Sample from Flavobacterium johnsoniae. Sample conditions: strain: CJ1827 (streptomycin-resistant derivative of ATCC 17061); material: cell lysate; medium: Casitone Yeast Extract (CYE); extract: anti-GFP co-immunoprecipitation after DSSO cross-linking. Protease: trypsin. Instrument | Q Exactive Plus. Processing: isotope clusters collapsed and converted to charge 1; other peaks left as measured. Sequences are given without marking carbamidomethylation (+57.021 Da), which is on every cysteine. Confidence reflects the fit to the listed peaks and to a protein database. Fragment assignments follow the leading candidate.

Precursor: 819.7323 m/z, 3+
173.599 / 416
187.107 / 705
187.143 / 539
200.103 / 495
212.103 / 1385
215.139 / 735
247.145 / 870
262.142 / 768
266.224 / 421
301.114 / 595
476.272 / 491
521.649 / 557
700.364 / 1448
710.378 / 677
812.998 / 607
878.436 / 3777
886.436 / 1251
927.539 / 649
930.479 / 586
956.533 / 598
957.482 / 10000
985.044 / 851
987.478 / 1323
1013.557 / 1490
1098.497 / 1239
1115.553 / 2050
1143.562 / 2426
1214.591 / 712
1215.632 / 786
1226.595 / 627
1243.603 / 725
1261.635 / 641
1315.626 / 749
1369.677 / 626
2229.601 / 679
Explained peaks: 262.142 -> y2+ | 476.272 -> y4+ | 710.378 -> y6+ | 987.478 -> y8+ | 1115.553 -> y9+ | 1243.603 -> y10+ | 700.364 -> b6+ | 886.436 -> b7+ | 957.482 -> b8+ | 1143.562 -> b9+ | 1214.591 -> b10+ | 1098.497 -> y9-NH3+ | 187.143 -> internal TI-CO | 200.103 -> internal AQ | 215.139 -> internal TI
Likeliest peptide: RTVLDDWAWAQQNYSFTIDK
Estimated confidence: almost certain, 99%
Other possibilities: n/a
PTMs: none | Elemental formula: C112H161N29O34 | Matched intensity: 59% | Backbone bonds with an ion: 10 of 19 | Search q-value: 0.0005 | Source protein: Peptidase family M1 (SAMN05444388_101750, A0A1M5H924) | Protein's organism: Flavobacterium johnsoniae